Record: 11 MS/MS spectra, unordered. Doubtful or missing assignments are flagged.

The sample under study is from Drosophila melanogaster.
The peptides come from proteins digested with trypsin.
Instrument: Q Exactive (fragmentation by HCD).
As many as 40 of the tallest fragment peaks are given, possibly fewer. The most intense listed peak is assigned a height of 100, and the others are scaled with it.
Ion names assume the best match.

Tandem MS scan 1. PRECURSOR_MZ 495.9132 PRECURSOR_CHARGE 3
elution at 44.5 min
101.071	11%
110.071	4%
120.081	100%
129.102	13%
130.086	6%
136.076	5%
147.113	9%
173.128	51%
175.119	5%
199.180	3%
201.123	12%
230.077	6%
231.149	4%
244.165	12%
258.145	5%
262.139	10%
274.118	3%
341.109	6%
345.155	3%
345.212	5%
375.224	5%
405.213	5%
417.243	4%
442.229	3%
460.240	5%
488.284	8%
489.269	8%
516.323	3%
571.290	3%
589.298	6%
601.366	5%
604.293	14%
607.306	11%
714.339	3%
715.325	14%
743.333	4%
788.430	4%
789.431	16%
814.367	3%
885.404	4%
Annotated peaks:
101.071 → imm. Q
120.081 → imm. F
129.102 → y1-H2O
130.086 → y1-NH3
147.113 → y1
230.077 → internal-N(deam)N
258.145 → b2
262.139 → y2
375.224 → y3
442.229 → b4-H2O
460.240 → b4
489.269 → y4
589.298 → b5-H2O
604.293 → y5
607.306 → b5
714.339 → y6-H2O
715.325 → y6-NH3
Matches:
- KETTFFQN(deam)NLDK [good, 90%]
- KETTFFQNN(deam)LDK [speculative, 10%]
Too few site-determining ions to place the modification firmly.
Matched intensity: 57% | Measured neutral mass: 1484.718 Da

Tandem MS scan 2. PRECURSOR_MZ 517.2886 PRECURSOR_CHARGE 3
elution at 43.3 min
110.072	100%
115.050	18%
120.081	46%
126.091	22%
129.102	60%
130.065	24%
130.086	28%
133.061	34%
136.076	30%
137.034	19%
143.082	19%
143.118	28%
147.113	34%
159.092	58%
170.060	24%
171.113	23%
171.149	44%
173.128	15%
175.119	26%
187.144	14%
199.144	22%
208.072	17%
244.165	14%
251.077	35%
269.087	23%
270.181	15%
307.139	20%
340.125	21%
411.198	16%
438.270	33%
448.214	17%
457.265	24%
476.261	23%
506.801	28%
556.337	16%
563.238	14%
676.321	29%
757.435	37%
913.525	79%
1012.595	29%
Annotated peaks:
110.072 → imm. H
129.102 → y1-H2O
130.086 → y1-NH3
136.076 → imm. Y
147.113 → y1
171.113 → y3^2
171.149 → internal-VV-CO
199.144 → internal-VV
244.165 → y2
251.077 → b2-H2O
269.087 → b2
270.181 → internal-AVV
340.125 → b3
438.270 → y4
457.265 → y8^2
476.261 → internal-GVYR
506.801 → y9^2
556.337 → y10^2
757.435 → y6
913.525 → y8
1012.595 → y9
Matches:
- DH(ox)AVVVGVYRPPPK [fair, 75%]
Measured neutral mass: 1548.844 Da

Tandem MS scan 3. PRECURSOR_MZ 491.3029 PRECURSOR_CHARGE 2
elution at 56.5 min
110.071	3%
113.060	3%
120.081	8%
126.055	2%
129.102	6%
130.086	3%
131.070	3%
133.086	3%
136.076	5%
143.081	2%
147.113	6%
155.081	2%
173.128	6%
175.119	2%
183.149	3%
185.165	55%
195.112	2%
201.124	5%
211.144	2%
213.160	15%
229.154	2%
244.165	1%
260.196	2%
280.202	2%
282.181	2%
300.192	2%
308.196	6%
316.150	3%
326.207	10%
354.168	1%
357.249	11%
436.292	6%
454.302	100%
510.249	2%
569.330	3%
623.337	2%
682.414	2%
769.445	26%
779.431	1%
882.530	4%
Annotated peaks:
129.102 → y1-H2O
130.086 → y1-NH3
147.113 → y1
173.128 → internal-LS-CO
183.149 → internal-PI-CO
185.165 → a2
195.112 → internal-PP
201.124 → internal-LS
211.144 → internal-PI
213.160 → b2
260.196 → y2
282.181 → b3-H2O
300.192 → b3
308.196 → internal-PPI
316.150 → internal-SLD
357.249 → y3
436.292 → y4-H2O
454.302 → y4
569.330 → y5
682.414 → y6
769.445 → y7
882.530 → y8
Matches:
- VLSLDPPIK [firm, 99%]
Matched intensity: 84% | Protein: FACT complex subunit Ssrp1 (Ssrp, Q05344) | Location: 256-264 | Measured neutral mass: 980.591 Da | Termini: one end was not made by the enzyme

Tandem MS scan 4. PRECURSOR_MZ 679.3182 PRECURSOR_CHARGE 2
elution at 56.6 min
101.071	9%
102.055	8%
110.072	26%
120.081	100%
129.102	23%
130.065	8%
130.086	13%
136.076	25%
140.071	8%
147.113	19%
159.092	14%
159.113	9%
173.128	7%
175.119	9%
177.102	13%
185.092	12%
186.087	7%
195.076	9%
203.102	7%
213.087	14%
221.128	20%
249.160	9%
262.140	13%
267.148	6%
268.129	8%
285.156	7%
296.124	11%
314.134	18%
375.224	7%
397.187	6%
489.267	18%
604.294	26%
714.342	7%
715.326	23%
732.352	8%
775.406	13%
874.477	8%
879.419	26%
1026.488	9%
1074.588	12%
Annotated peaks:
101.071 → imm. Q
102.055 → a1
120.081 → imm. F
129.102 → y1-H2O
130.086 → y1-NH3
147.113 → y1
203.102 → a2
213.087 → b2-H2O
262.140 → y2
314.134 → b3-H2O
375.224 → y3
489.267 → y4
604.294 → y5
714.342 → y6-H2O
715.326 → y6-NH3
732.352 → y6
879.419 → y7
1026.488 → y8
Matches:
- ETTFFQN(deam)NLDK [good, 90%]
- ETTFFQNN(deam)LDK [speculative, 5%]
Too few site-determining ions to place the modification firmly.
Matched intensity: 58% | Measured neutral mass: 1356.622 Da

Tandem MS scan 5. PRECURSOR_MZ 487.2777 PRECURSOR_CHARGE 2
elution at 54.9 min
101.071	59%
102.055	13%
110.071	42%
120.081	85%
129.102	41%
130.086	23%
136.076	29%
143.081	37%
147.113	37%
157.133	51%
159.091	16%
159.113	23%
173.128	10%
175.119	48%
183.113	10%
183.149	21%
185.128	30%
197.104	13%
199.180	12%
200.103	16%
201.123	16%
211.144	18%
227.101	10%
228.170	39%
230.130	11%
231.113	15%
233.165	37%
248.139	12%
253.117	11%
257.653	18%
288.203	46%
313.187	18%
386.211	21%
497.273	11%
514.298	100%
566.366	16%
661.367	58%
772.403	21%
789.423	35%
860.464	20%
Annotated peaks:
101.071 → imm. Q
102.055 → imm. E
120.081 → imm. F
157.133 → a2
175.119 → y1
185.128 → b2
200.103 → internal-AQ
227.101 → internal-PE
257.653 → y4^2
288.203 → y2
313.187 → b3
386.211 → y6-H2O^2
497.273 → y4-NH3
514.298 → y4
661.367 → y5
772.403 → y6-NH3
789.423 → y6
860.464 → y7
Matches:
- LAQFPELR [firm, 99%]
Matched intensity: 58% | Protein: ATP-dependent RNA helicase (cg5800, Q9VX34) | Location: 479-486 | Measured neutral mass: 972.541 Da | Termini: one end was not made by the enzyme

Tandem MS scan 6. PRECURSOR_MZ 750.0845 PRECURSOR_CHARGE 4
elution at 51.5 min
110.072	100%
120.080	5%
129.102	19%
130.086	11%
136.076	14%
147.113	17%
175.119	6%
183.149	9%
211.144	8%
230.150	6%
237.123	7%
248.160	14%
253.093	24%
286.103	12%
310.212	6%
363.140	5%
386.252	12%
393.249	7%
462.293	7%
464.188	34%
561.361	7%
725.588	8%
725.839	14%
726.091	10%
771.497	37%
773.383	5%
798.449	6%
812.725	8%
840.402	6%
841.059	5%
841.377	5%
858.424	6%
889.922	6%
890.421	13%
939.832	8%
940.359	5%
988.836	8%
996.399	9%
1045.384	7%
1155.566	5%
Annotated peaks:
110.072 → imm. H
129.102 → y1-H2O
130.086 → y1-NH3
147.113 → y1
183.149 → internal-PL-CO
211.144 → internal-PL
230.150 → y2-H2O
248.160 → y2
253.093 → b2
310.212 → internal-PLV
363.140 → b3-H2O
386.252 → y7^2
462.293 → y4
464.188 → b4-H3PO4
561.361 → y5
725.588 → parent-H3PO4^4
725.839 → parent-H3PO4^4 isotope
726.091 → parent-H3PO4^4 2nd isotope
771.497 → y7
812.725 → y21^3
988.836 → b16^2
996.399 → b17-H3PO4^2
1045.384 → b17^2
Matches:
- HDQT(ph)PQDDDEDREEGELHPLVTITK [fair, 75%]
Measured neutral mass: 2996.309 Da

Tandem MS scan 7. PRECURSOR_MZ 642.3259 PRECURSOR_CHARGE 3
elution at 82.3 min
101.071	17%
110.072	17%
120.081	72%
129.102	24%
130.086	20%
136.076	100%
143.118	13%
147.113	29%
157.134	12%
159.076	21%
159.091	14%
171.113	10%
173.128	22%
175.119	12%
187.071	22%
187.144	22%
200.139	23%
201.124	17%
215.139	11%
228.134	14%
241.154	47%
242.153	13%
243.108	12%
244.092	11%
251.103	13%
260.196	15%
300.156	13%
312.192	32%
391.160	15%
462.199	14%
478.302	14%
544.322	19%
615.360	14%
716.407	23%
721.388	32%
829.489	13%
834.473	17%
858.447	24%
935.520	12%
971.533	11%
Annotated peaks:
101.071 → imm. Q
120.081 → imm. F
129.102 → y1-H2O
130.086 → y1-NH3
136.076 → imm. Y
147.113 → y1
159.076 → a2
187.071 → b2
187.144 → internal-TL-CO
200.139 → internal-NL-CO
215.139 → internal-TL
228.134 → internal-NL
243.108 → internal-QN
244.092 → internal-NE
260.196 → y2
300.156 → b3
391.160 → internal-NEF
462.199 → internal-NEFA
478.302 → y4
721.388 → y6
834.473 → y7
935.520 → y8
Matches:
- DAIQNLN(deam)GYTLNEFAIK [fair, 75%]
- DAIQN(deam)LNGYTLNEFAIK [speculative, 15%]
Protein: RNA-binding protein lark (lark, Q94901) | Location: 55-71 | Measured neutral mass: 1923.956 Da

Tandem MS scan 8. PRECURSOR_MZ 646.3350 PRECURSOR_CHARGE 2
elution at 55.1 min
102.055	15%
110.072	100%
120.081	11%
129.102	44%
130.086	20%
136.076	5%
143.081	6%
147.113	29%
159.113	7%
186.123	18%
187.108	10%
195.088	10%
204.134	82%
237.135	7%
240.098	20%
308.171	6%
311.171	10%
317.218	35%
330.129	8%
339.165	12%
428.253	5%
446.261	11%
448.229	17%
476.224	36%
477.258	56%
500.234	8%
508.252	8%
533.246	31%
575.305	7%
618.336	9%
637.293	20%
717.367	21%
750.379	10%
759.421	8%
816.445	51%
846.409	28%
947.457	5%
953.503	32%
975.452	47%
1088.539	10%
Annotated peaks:
102.055 → imm. E
110.072 → imm. H
129.102 → y1-H2O
130.086 → y1-NH3
147.113 → y1
186.123 → y2-H2O
187.108 → y2-NH3
195.088 → internal-HG
204.134 → y2
237.135 → internal-VH
240.098 → b3
308.171 → internal-AVH
311.171 → a4
317.218 → y3
330.129 → internal-AEE
339.165 → b4
428.253 → y4-H2O
446.261 → y4
448.229 → a5
476.224 → b5
477.258 → y9^2
533.246 → b6
575.305 → y5
717.367 → b8
759.421 → y7
816.445 → y8
846.409 → b9
947.457 → a10
953.503 → y9
975.452 → b10
1088.539 → b11
Matches:
- AN(-nh3)AVHGLAEEIGK [fair, 70%]
Measured neutral mass: 1290.655 Da

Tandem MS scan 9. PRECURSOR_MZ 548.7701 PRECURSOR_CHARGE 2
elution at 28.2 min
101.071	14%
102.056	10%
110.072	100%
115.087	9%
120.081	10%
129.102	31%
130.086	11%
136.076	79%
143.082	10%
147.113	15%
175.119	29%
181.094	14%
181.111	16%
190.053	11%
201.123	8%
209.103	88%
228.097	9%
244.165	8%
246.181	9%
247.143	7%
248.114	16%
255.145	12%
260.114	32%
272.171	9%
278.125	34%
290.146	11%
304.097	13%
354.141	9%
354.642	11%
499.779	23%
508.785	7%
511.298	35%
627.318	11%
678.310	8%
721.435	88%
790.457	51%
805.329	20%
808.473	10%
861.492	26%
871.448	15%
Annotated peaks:
110.072 → imm. H
115.087 → internal-AA-CO
143.082 → internal-AA
175.119 → y1
181.111 → a2
209.103 → b2
255.145 → y2-NH3
272.171 → y2
278.125 → b3-H3PO4
499.779 → parent-H3PO4^2
511.298 → y5
721.435 → y7
790.457 → y8-H3PO4
861.492 → y9-H3PO4
Matches:
- HAS(ph)PLPAAPR [firm, 99%]
Matched intensity: 57% | Protein: Serine/threonine-protein kinase PRP4 homolog (Prp4k, X2JAG8) | Location: 270-279 | Measured neutral mass: 1095.526 Da

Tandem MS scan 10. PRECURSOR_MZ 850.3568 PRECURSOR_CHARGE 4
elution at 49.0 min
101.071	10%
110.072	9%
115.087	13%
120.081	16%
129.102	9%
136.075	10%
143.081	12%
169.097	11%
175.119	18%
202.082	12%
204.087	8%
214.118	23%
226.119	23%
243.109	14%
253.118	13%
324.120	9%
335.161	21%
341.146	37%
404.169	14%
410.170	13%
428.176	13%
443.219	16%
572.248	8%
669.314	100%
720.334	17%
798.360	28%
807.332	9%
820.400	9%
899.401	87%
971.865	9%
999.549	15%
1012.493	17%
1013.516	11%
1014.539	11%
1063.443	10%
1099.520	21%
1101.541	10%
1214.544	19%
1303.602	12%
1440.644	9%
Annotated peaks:
101.071 → imm. Q
110.072 → imm. H
120.081 → imm. F
175.119 → y1
202.082 → internal-NS
214.118 → b2
226.119 → internal-PQ
243.109 → internal-NQ
335.161 → y5^2
341.146 → internal-PQD
428.176 → internal-PQDS
443.219 → y3
669.314 → y5
720.334 → y12^2
798.360 → y6
899.401 → y7
1012.493 → y8
1063.443 → y18^2
1099.520 → y9
1214.544 → y10
Matches:
- VNSNQNQN(deam)GNSNGHDDDFPQDSITEPEHMR at M+1 [speculative, 30%]
- VNSNQNQNGNSN(deam)GHDDDFPQDSITEPEHMR at M+1 [speculative, 30%]
- VNSN(deam)QNQNGNSNGHDDDFPQDSITEPEHMR at M+1 [speculative, 5%]
- VNSNQN(deam)QNGNSNGHDDDFPQDSITEPEHMR at M+1 [speculative, 5%]
Measured neutral mass: 3397.398 Da (M+1 peak)

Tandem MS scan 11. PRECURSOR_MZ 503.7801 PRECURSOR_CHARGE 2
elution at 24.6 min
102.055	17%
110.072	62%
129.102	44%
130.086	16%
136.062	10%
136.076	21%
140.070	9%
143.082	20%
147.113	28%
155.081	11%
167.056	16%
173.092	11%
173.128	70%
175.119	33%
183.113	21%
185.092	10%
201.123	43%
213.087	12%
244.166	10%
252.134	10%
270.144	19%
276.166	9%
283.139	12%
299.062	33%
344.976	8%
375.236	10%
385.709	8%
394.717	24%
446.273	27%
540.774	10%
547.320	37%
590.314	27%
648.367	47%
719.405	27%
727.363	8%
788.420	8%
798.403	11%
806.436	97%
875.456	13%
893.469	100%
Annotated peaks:
155.081 → internal-AT-H2O
173.092 → internal-AT
173.128 → a2
175.119 → y1
183.113 → b2-H2O
201.123 → b2
270.144 → b3-H2O
276.166 → y2
375.236 → y3
394.717 → y8-H2O^2
446.273 → y4
547.320 → y5
648.367 → y6
719.405 → y7
788.420 → y8-H2O
806.436 → y8
875.456 → y9-H2O
893.469 → y9
Matches:
- ISSATTAVTR [fair, 75%]
- LSSATGGSKAK [speculative, 20%]
Another sequence also explains some of the peaks.
Measured neutral mass: 1005.546 Da